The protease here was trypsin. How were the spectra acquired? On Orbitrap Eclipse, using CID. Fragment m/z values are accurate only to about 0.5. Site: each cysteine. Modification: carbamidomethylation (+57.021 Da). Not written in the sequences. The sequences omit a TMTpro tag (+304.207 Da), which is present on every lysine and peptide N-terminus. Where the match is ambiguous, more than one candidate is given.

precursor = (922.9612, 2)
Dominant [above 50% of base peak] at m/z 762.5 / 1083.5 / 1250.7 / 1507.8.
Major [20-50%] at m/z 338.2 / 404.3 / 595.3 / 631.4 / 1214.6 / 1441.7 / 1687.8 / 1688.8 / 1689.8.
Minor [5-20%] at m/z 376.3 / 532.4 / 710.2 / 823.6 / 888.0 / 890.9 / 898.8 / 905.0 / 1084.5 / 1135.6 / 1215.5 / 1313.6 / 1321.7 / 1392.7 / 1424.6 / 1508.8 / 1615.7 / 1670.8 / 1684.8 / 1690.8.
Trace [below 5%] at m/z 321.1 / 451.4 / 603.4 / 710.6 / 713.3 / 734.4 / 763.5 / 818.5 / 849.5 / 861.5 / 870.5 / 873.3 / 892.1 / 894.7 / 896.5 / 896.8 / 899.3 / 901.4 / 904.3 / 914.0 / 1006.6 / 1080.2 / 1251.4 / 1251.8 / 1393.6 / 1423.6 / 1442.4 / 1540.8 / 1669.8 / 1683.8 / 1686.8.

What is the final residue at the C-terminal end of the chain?
Arginine [R].

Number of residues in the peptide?
13 residues long.

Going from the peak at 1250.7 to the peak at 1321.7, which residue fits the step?
The separation is 71.0, consistent with alanine (A) at residue mass 71.0.

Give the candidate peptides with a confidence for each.
VQVMPFEDAADYR
Probability: 99%

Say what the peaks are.
338.2 [y2] | 595.3 [y5] | 710.2 [y6] | 1083.5 [y9] | 1214.6 [y10] | 1313.6 [y11] | 1441.7 [y12] | 404.3 [b1] | 532.4 [b2] | 631.4 [b3] | 762.5 [b4] | 1006.6 [b6] | 1135.6 [b7] | 1250.7 [b8] | 1321.7 [b9] | 1392.7 [b10] | 1507.8 [b11] | 1670.8 [b12] | 321.1 [y2-NH3] | 1423.6 [y12-H2O] | 1424.6 [y12-NH3] | 376.3 [a1] | 603.4 [a3] | 734.4 [a4] | 914.0 [precursor-H2O 2+] | 763.5 [b4 isotope] | 1084.5 [y9 isotope] | 1215.5 [y10 isotope] | 1393.6 [b10 isotope] | 1508.8 [b11 isotope]

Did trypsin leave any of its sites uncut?
None present.